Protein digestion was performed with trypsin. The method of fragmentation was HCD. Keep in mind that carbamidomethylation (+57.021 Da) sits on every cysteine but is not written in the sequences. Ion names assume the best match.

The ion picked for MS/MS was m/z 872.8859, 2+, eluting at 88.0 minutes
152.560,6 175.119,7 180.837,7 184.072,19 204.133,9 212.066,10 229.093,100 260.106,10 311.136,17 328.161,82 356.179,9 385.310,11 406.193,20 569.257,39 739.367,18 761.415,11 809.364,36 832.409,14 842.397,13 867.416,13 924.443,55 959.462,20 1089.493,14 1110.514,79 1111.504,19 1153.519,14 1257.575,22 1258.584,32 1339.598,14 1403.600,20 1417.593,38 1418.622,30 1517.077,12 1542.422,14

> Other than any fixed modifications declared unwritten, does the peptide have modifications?
No, nothing to report.

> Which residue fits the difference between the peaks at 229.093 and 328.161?
The distance between the peaks is 99.068, which fits the residue mass of valine (V), 99.068.

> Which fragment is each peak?
204.133 [y(2)+], 212.066 [b(2)-NH3+], 229.093 [b(2)+], 260.106 [int. VC], 311.136 [b(3)-NH3+], 328.161 [b(3)+], 406.193 [y(4)+], 569.257 [y(5)+], 739.367 [y(7)+], 867.416 [y(9)+], 924.443 [y(10)+], 1110.514 [y(12)+], 1257.575 [y(13)+], 1258.584 [y(13)+ isotope], 1339.598 [b(13)+], 1417.593 [y(14)+]

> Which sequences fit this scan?
NNVCFGEGGAGLYSDGK [99%]